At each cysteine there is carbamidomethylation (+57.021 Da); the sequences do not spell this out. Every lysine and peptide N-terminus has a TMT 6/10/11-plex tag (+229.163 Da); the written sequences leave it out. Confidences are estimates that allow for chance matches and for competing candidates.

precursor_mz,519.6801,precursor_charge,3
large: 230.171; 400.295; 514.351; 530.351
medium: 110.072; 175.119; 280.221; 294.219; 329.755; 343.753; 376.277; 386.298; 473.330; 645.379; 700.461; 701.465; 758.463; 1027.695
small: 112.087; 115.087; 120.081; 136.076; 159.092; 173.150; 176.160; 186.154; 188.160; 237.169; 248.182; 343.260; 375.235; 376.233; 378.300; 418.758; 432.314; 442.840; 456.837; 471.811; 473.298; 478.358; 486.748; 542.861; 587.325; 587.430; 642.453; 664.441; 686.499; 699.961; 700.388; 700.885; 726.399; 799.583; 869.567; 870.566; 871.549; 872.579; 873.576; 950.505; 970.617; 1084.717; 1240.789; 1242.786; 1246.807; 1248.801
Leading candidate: KVLIDGPK
Assignment confidence: 99%
Modifications: only the fixed ones; Formula: C64[13C]12H132N13[15N]3O17; Monoisotopic mass: 1556.0270 Da; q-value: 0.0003; Observed mass: 1556.018 Da; Order taken from the database: none
Matched peaks: 230.171: whole tag, 237.169: y2++, 294.219: b1++, 343.753: b2++, 376.277: y1, 400.295: b3++, 456.837: b4++, 473.330: y2, 514.351: b5++, 530.351: y3, 542.861: b6++, 587.430: b1, 645.379: y4, 686.499: b2, 758.463: y5, 799.583: b3, 871.549: y6, 970.617: y7, 1027.695: b5, 1084.717: b6

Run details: Sample organism: Saccharomyces cerevisiae. The sample: strain: BY4743 (diploid); material: isolated nuclei. Digestion: trypsin. Spectrometer: Q Exactive.